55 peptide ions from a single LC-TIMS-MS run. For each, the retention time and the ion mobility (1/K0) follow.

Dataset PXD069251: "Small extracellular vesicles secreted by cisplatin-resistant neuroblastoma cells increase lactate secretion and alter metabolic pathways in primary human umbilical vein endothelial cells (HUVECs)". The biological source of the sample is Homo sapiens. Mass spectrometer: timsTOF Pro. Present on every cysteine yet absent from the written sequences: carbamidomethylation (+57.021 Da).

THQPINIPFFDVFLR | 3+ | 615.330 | 56.8 min | 0.820
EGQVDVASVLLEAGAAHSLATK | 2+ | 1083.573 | 44.4 min | 1.331
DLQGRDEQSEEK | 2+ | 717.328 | 9.3 min | 0.984
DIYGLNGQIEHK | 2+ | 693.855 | 23.7 min | 0.991
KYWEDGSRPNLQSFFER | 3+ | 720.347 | 35.2 min | 0.879
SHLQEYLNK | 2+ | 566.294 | 14.4 min | 0.890
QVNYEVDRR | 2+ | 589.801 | 10.7 min | 0.892
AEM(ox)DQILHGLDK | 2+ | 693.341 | 22.4 min | 0.978
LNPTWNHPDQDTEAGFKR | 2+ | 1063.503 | 20.1 min | 1.171
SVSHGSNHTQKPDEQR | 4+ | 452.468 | 8.0 min | 0.782
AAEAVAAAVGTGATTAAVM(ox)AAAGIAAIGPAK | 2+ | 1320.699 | 51.5 min | 1.381
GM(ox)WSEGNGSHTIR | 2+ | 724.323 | 12.1 min | 1.048
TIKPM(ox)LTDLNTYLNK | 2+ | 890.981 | 33.9 min | 1.114
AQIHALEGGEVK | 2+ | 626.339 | 14.6 min | 0.952
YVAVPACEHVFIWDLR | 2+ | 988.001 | 44.7 min | 1.213
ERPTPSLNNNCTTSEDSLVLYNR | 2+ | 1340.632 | 28.8 min | 1.263
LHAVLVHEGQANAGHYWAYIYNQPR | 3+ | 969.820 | 31.5 min | 1.063
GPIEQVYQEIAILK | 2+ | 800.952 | 52.1 min | 1.080
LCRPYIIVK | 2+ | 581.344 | 21.7 min | 0.934
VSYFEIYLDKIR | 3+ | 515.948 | 43.3 min | 0.825
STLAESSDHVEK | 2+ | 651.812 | 10.0 min | 0.969
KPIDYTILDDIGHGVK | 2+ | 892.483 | 35.6 min | 1.147
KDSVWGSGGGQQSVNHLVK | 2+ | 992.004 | 19.3 min | 1.143
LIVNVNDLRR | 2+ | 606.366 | 26.2 min | 0.943
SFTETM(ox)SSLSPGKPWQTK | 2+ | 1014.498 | 24.9 min | 1.167
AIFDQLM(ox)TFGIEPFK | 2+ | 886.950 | 54.3 min | 1.118
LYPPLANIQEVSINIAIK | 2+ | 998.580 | 53.0 min | 1.191
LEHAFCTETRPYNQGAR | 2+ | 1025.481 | 14.7 min | 1.155
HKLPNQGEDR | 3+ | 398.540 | 8.6 min | 0.716
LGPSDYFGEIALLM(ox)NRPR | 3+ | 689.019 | 46.5 min | 0.970
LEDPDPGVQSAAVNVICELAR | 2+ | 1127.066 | 51.6 min | 1.244
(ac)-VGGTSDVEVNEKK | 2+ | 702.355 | 12.8 min | 1.028
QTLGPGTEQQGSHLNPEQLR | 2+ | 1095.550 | 22.5 min | 1.185
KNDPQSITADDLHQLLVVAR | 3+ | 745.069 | 40.2 min | 0.937
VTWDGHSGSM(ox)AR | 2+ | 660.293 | 10.7 min | 0.973
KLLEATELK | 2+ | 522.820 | 18.1 min | 0.853
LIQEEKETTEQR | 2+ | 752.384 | 10.3 min | 1.005
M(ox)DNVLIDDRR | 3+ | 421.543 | 15.3 min | 0.732
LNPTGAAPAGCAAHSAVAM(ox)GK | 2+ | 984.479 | 16.0 min | 1.233
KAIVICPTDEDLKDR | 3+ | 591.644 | 20.0 min | 0.847
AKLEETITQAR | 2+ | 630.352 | 15.4 min | 0.927
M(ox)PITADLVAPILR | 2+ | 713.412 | 45.2 min | 0.995
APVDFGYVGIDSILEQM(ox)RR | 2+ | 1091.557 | 45.8 min | 1.264
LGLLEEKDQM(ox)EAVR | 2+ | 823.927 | 22.3 min | 1.101
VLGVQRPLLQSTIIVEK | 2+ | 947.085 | 36.0 min | 1.180
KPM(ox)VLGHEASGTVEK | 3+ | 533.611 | 10.4 min | 0.856
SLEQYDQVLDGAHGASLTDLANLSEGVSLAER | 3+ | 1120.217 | 50.8 min | 1.070
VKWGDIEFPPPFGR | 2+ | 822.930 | 47.3 min | 1.059
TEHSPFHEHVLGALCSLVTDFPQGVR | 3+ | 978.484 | 45.4 min | 1.040
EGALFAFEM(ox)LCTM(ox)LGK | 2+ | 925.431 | 50.3 min | 1.118
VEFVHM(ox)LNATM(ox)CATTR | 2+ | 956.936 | 23.1 min | 1.128
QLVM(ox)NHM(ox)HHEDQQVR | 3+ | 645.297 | 8.2 min | 0.848
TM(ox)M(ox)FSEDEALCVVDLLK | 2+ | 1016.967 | 52.2 min | 1.178
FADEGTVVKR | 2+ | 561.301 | 12.7 min | 0.908
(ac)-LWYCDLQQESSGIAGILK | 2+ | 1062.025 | 57.6 min | 1.187